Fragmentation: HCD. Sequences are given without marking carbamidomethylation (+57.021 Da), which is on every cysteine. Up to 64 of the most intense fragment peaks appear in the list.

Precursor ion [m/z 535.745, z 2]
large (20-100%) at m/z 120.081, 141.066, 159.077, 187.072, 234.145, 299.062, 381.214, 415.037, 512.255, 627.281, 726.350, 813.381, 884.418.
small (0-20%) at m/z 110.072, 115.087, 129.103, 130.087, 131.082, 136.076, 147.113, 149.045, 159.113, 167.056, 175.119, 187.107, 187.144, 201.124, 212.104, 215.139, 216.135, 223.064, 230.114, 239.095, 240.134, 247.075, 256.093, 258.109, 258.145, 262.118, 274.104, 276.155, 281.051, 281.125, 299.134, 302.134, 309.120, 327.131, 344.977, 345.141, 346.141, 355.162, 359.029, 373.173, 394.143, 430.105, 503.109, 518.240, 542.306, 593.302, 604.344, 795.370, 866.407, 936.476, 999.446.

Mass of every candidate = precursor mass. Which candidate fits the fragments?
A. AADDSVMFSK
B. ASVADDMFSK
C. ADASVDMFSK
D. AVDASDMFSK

Option C.

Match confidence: secure, 99%
Peak annotations:
| m/z | ion |
|---|---|
| 147.113 | y_1 |
| 234.145 | y_2 |
| 381.214 | y_3 |
| 512.255 | y_4 |
| 627.281 | y_5 |
| 726.350 | y_6 |
| 813.381 | y_7 |
| 884.418 | y_8 |
| 999.446 | y_9 |
| 187.072 | b_2 |
| 258.109 | b_3 |
| 345.141 | b_4 |
| 129.103 | y_1-H2O |
| 130.087 | y_1-NH3 |
| 216.135 | y_2-H2O |
| 355.162 | y_6-NH3 2+ |
| 795.370 | y_7-H2O |
| 866.407 | y_8-H2O |
| 327.131 | b_4-H2O |
| 159.077 | a_2 |
| 230.114 | a_3 |
| 159.113 | SV-CO internal |
| 187.107 | SV internal |
| 240.134 | ASV-H2O internal |
| 247.075 | DM internal |
| 256.093 | DAS-H2O internal |
| 258.145 | ASV internal |
| 274.104 | DAS internal |
| 302.134 | SVD internal |
| 346.141 | VDM internal |
| 373.173 | DASV internal |
| 394.143 | DMF internal |
| 120.081 | Imm-F |